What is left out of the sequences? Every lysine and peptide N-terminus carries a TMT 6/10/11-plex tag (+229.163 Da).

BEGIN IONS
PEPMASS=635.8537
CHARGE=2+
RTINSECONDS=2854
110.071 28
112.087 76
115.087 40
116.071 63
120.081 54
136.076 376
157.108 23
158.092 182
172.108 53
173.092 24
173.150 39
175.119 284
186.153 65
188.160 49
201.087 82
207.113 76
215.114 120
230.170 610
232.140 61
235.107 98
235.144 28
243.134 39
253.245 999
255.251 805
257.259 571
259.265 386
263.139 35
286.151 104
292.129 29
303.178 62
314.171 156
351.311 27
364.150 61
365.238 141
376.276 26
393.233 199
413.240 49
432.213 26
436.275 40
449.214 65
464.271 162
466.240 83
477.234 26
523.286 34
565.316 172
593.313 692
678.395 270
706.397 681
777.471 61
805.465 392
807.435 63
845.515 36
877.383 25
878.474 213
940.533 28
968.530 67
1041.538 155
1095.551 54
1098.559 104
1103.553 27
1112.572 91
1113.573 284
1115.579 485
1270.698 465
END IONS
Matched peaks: {"y1": 175.12, "y2": 232.14, "y3": 303.18, "y4": 466.24, "y6": 678.40, "y7": 807.44, "y8": 878.47, "b1": 393.23, "b2": 464.27, "b3": 593.31, "b4": 706.40, "b5": 805.47, "b6": 968.53, "y1-H2O": 157.11, "y1-NH3": 158.09, "y2-NH3": 215.11, "y3-NH3": 286.15, "y4-NH3": 449.21, "a1": 365.24, "a2": 436.28, "a5": 777.47, "a6": 940.53, "precursor": 1270.70, "internal-AE-CO": 173.09, "internal-AE": 201.09, "internal-YA-CO": 207.11, "internal-YA": 235.11, "internal-VY-CO": 235.14, "internal-EL": 243.13, "internal-VY": 263.14, "internal-YAG": 292.13, "internal-AEL": 314.17, "internal-AELV": 413.24, "imm. R-NH3": 112.09, "imm. Y": 136.08, "whole tag": 230.17}
Call: YAELVYAGR
Probability: 99%
Backbone bonds with an ion: 8 of 8

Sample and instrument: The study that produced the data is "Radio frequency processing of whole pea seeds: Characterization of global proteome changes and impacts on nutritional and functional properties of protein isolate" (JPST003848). The sample comes from Lathyrus oleraceus subsp. oleraceus. Yellow pea seeds were treated with radio frequency processing and the protein isolate was analysed by TMT-labelled global proteomics. Runs are fractions of two TMT plexes; the mixed conditions are labelled within each run. Conditions of this sample: material: seed protein isolate. Digestion enzyme: trypsin. Analysis was carried out on Q Exactive.